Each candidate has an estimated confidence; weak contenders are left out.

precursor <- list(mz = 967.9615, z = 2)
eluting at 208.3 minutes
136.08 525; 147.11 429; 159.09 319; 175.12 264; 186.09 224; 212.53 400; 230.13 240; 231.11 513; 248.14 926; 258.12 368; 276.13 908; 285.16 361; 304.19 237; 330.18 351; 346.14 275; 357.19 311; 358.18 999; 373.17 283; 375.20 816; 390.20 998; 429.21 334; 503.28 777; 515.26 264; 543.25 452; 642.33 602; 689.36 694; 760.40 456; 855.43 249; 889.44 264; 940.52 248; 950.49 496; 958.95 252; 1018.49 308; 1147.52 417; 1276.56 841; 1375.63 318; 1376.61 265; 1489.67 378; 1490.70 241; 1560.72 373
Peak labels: y1 = 147.11 | y3 = 390.20 | y4 = 503.28 | y5 = 689.36 | y6 = 760.40 | y7 = 889.44 | y8 = 1018.49 | y9 = 1147.52 | y10 = 1276.56 | y11 = 1375.63 | y12 = 1489.67 | y13 = 1560.72 | b2 = 276.13 | b3 = 375.20 | y3-NH3 = 373.17 | b2-H2O = 258.12 | b3-H2O = 357.19 | b3-NH3 = 358.18 | b4-NH3 = 429.21 | b5-NH3 = 543.25 | b6-NH3 = 642.33 | a2 = 248.14 | parent-H2O++ = 958.95 | internal VAN = 285.16 | immonium W = 159.09
Rank 1: QFVANVEEEEAWINEK - 99%
Calculated monoisotopic mass: 1933.9058 Da
Explained intensity: 73%
Bonds covered: 13 of 15
Measured neutral mass: 1933.908 Da
Peptide ends: one end was not made by the enzyme
Order taken from the database: Q1-F2, N14-E15

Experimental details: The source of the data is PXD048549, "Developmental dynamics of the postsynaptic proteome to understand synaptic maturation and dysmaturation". Organisms in this study: Callithrix jacchus and Mus musculus. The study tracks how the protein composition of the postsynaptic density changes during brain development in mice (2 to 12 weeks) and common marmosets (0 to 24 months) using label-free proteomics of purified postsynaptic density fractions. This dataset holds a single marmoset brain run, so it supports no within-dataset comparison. Sample details: health: normal; time: adult; extract: postsynaptic density fraction. Digestion enzyme: trypsin. Fragmentation was carried out by HCD, with Q Exactive HF-X as the instrument.